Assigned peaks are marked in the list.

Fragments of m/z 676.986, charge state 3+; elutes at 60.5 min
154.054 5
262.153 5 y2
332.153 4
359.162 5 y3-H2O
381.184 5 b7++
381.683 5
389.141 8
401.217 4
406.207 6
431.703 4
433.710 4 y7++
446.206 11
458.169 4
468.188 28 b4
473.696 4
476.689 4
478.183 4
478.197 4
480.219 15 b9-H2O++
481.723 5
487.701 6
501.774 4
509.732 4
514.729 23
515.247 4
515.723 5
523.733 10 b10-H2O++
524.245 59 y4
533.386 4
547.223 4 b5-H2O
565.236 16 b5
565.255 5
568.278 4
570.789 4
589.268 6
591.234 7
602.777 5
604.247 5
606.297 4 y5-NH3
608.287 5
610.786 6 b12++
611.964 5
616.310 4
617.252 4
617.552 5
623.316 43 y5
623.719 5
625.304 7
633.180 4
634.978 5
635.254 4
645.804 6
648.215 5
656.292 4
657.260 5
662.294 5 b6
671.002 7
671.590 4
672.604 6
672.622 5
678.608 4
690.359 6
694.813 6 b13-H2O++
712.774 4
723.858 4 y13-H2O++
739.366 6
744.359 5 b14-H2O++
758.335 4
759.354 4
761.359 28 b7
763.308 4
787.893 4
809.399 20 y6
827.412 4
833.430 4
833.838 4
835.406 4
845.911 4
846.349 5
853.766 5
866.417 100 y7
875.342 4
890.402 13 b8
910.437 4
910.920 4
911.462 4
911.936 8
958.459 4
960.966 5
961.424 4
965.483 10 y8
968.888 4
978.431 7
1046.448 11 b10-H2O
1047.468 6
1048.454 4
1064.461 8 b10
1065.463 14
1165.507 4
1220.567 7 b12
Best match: HSENPPVESSVGWVFDSR [confident]
Modifications: none; Calculated monoisotopic mass: 2027.9337 Da; Share of listed intensity explained: 52%; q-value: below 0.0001; Residues whose order the peaks leave open: H1-N4, F15-D16, S17-R18

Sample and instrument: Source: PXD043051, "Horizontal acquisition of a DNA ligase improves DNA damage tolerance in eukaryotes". The sample under study is from Adineta vaga. The sample: material: whole animal soluble protein extract. The sample was digested using trypsin. Recorded on timsTOF Pro.